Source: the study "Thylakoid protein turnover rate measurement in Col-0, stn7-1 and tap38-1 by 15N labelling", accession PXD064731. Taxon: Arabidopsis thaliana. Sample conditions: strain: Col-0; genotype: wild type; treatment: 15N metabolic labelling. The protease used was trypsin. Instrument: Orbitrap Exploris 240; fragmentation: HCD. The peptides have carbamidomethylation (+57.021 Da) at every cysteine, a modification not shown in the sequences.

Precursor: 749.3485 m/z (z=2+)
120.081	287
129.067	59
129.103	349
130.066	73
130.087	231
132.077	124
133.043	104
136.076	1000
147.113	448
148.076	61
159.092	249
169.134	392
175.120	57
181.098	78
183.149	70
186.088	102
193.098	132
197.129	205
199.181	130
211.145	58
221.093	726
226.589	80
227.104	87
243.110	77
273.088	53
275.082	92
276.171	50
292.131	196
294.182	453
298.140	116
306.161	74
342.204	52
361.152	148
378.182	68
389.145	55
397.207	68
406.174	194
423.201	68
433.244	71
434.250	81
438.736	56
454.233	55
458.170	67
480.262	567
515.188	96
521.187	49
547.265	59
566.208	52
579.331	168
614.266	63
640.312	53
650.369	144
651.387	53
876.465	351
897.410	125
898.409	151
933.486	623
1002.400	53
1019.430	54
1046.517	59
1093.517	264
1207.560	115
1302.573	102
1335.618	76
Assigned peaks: -
What it could be: not identified
Measured neutral mass: 1496.682 Da